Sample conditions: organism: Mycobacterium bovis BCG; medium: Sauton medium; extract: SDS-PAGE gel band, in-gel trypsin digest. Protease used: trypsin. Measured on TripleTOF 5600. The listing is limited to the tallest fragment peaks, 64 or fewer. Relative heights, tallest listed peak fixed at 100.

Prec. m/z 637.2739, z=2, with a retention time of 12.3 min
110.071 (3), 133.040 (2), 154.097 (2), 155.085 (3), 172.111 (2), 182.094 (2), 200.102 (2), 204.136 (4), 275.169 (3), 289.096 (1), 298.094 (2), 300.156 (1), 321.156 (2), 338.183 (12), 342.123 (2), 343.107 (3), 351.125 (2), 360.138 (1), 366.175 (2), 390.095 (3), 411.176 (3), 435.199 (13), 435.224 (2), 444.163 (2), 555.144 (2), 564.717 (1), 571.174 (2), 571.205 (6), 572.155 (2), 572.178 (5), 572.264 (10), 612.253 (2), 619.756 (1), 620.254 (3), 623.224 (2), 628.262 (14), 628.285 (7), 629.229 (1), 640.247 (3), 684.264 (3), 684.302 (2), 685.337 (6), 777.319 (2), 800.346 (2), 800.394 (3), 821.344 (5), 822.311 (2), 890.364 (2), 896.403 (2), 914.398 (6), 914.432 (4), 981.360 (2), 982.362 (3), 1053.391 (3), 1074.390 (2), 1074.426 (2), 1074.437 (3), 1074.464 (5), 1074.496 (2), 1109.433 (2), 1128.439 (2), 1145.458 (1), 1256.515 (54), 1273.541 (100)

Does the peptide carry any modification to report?
Yes. What should be reported: carbamidomethylation on C3 and carbamidomethylation on C8.

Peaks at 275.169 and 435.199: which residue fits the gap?
Difference 160.030, in line with cysteine (C) with carbamidomethylation (residue mass 160.031).

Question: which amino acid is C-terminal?
Lysine [K].

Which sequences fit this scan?
QAC(+57.02)NDLHC(+57.02)AGK
Match probability: 0.99

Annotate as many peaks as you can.
prec 1273.541
prec-18^2 628.262
y4 435.199
y5 572.264
y8 914.398
y6 685.337
b5-18 571.205
b7-18 821.344
b5-17 572.178
y2 204.136
b3-17 343.107
y9 1074.437
y3 275.169
y7 800.394
Imm-H 110.071
b8-17 982.362
b6-18 684.264
b9-17 1053.391
b7-18^2 411.176
Imm-C(cam) 133.040
b7-17 822.311
b8-18 981.360
b2 200.102
b10-18 1109.433
y10-17 1128.439
b3-18 342.123
a2 172.111
y8-18 896.403
b2-18 182.094
internal-DLH 366.175
y10 1145.458
b3 360.138
internal-C(+57.02)AG 289.096
y10-17^2 564.717

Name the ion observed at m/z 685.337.
The peak at m/z 685.337 is assigned to y6, which represents the last 6 residues (LHCAGK), charge 1+.

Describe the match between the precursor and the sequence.
The error is -0.5 ppm relative to the theoretical m/z of 637.2742.